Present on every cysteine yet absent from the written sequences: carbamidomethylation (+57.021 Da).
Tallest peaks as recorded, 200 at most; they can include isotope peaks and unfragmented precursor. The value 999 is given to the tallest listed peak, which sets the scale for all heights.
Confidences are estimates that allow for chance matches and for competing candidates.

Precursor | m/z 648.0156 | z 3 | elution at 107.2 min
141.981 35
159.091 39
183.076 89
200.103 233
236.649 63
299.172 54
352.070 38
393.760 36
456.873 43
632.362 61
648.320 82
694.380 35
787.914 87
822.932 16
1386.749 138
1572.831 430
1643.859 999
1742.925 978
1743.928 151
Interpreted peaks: y5 (632.362), y12 (1386.749), y13 +W (1572.831), y14 +A (1643.859), y15 +V (1742.925), b2 +AQ (200.103), b3 +V (299.172), b2-NH3 (183.076), imm. W (159.091), y15 M+1 (1743.928)
Matches:
1. AQVAWIALRDADCALIR 0.90
Chemical formula: C85H140N26O24S | Mass error: -0.2 ppm | Share of listed intensity explained: 88% | Bonds covered: 5 of 16

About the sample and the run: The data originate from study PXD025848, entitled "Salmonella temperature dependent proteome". The sample analysed here came from Salmonella enterica subsp. enterica serovar Typhimurium str. 14028S. Late-log cells lysed in 9.3 M urea; DTT reduction, iodoacetamide alkylation, LysC/trypsin digestion; nano-LC on PepMap C18 (50 cm, 180 min gradient) with Q Exactive Plus, data-dependent MS/MS, label-free quantification. Recorded for this sample: strain: 14028s (NCTC 12023); genotype: wild type; material: whole cell lysate; treatment: growth temperature 20 °C; medium: LB medium. Proteolytic enzyme: trypsin.